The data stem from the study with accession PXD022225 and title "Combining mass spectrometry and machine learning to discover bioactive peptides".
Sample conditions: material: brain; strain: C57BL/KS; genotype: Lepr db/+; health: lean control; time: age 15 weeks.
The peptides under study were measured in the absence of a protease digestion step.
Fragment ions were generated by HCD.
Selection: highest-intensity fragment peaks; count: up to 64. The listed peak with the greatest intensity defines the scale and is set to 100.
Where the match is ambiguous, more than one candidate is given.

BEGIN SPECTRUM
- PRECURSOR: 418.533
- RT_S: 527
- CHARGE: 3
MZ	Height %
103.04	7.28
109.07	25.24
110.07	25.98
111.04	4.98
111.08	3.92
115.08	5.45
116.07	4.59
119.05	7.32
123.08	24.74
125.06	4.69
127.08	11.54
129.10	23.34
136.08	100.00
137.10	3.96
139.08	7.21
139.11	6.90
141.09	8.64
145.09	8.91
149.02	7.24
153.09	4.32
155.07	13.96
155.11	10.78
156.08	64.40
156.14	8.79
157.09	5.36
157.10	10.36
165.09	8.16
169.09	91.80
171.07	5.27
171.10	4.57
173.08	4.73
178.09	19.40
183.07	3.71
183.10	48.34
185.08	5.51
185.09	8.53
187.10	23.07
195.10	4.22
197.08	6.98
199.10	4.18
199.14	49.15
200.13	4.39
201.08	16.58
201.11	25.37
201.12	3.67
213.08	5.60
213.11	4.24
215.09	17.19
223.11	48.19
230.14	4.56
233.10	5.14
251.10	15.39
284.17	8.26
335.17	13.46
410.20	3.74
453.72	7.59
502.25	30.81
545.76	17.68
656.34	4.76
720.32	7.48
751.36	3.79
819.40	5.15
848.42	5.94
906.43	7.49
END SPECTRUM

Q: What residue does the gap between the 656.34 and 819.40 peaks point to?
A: That is a gap of 163.06, so it matches tyrosine (Y) (residue mass 163.06).

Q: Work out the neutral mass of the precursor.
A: 1252.577 Da, which is the difference m/z − 1.00728 multiplied by 3.

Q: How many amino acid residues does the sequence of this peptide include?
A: 10 residues long.

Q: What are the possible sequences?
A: YSPSYKEDKH
Posterior probability: 0.99

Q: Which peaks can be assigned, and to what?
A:
y1	156.08
y2	284.17
y5	656.34
y6	819.40
y6++	410.20
y7	906.43
y7++	453.72
y8++	502.25
y8+++	335.17
y9++	545.76
b2	251.10
a2	223.11
internal PSYKED	720.32
Imm-H	110.07
Imm-Y	136.08